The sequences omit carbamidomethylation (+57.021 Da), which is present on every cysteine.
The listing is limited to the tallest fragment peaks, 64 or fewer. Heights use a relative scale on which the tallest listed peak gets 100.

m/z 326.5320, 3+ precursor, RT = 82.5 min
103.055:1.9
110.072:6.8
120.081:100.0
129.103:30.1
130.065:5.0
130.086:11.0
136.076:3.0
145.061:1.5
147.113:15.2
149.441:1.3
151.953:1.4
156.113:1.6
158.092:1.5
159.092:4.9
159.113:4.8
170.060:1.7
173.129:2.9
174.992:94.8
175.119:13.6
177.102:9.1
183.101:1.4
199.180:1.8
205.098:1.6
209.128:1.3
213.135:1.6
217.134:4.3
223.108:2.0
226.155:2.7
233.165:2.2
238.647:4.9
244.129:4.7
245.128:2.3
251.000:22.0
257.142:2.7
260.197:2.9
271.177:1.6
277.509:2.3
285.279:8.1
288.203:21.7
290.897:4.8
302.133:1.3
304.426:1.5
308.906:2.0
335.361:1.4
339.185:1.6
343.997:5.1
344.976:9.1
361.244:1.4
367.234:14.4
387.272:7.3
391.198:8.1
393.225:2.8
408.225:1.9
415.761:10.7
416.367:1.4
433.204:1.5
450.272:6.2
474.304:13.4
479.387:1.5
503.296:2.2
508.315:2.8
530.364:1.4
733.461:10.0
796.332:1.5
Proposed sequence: FPPKFTLK (0.99)
Calculated monoisotopic mass: 976.5746 Da
Precursor error: -0.4 ppm
Cleavages seen: 6 of 7
Source protein: Prelamin-A/C (LMNA, P02545)
Residues: 483-490
Taxon: Homo sapiens
Observed mass: 976.574 Da
Peak annotations:
120.081: imm F
129.103: y1-H2O
130.086: y1-NH3
147.113: y1
217.134: a2
245.128: b2
260.197: y2
277.509: y7^3
361.244: y3
367.234: y6^2
415.761: y7^2
508.315: y4
733.461: y6

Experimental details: The material is from Homo sapiens. Conditions of this sample: strain: K562; material: nuclear fraction; extract: total protein; method: nanoLC-MS/MS Q Exactive Plus, data-dependent. Proteolysis was carried out with trypsin. Fragmented by HCD.